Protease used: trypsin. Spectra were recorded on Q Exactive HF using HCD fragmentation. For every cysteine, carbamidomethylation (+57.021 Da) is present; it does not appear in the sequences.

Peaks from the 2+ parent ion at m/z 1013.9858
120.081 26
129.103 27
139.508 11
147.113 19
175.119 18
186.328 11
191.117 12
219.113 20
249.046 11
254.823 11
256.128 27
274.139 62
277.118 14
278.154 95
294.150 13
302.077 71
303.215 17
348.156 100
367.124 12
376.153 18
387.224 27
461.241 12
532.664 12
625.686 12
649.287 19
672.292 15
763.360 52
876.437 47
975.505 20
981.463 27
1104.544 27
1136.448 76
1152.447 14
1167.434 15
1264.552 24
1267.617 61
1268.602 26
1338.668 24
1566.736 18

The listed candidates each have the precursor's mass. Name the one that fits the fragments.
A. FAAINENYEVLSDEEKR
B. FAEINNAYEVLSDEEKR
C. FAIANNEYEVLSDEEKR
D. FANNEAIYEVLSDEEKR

It's B: FAEINNAYEVLSDEEKR. b and y ions matched to peaks: 8 for A, 12 for B, 8 for C and 8 for D.

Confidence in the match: almost certain
Assigned peaks: 175.119 y1 | 303.215 y2 | 763.360 y6 | 876.437 y7 | 975.505 y8 | 1104.544 y9 | 1267.617 y10 | 1338.668 y11 | 1566.736 y13 | 219.113 b2 | 348.156 b3 | 461.241 b4 | 672.292 b6-NH3 | 191.117 a2 | 120.081 F immonium